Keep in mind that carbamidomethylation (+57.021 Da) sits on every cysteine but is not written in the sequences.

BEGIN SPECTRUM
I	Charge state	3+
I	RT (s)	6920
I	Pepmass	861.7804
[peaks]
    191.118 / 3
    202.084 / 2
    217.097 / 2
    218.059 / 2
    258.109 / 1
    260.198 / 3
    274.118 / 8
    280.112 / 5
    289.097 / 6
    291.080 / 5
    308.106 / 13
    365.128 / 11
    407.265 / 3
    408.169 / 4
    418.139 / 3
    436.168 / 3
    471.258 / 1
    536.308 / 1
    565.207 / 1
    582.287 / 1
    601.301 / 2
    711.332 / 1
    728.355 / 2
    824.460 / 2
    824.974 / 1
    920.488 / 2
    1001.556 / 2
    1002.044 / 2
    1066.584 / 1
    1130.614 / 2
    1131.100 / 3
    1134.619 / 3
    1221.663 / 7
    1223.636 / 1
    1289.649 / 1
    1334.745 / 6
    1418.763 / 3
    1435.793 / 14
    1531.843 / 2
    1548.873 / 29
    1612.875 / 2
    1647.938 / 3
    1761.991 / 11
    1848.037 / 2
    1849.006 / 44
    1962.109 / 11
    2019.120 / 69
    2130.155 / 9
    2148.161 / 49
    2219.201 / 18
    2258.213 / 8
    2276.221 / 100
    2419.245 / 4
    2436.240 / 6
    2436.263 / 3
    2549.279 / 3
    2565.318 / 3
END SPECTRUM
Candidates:
  FCGAEGLSNVITLSTLRNNEFLK (near certain, 99%)
PTMs: only the fixed ones | Elemental formula: C113H183N31O36S | Mass error: +1.2 ppm | Backbone bonds with an ion: 18 of 22 | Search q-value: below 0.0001
Explained peaks: internal SN = 202.084, internal CG = 218.059, internal GAE = 258.109, y(2) = 260.198, a(2) = 280.112, internal CGA = 289.097, b(2) = 308.106, b(3) = 365.128, y(3) = 407.265, a(4) = 408.169, internal CGAE = 418.139, b(4) = 436.168, y(4) = 536.308, b(5) = 565.207, y(7) = 920.488, y(18)-17^2+ = 1001.556, y(9) = 1134.619, y(10) = 1221.663, y(11) = 1334.745, y(12)-17 = 1418.763, y(12) = 1435.793, y(13)-17 = 1531.843, y(13) = 1548.873, y(14) = 1647.938, y(15) = 1761.991, y(16) = 1849.006, y(17) = 1962.109, y(18) = 2019.120, y(19)-18 = 2130.155, y(19) = 2148.161, y(20) = 2219.201, y(21)-18 = 2258.213, y(21) = 2276.221, y(22) = 2436.263

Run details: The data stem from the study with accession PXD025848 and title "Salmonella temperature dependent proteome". Sample: Salmonella enterica subsp. enterica serovar Typhimurium str. 14028S. Protease: trypsin. The experiment used Q Exactive as its mass spectrometer.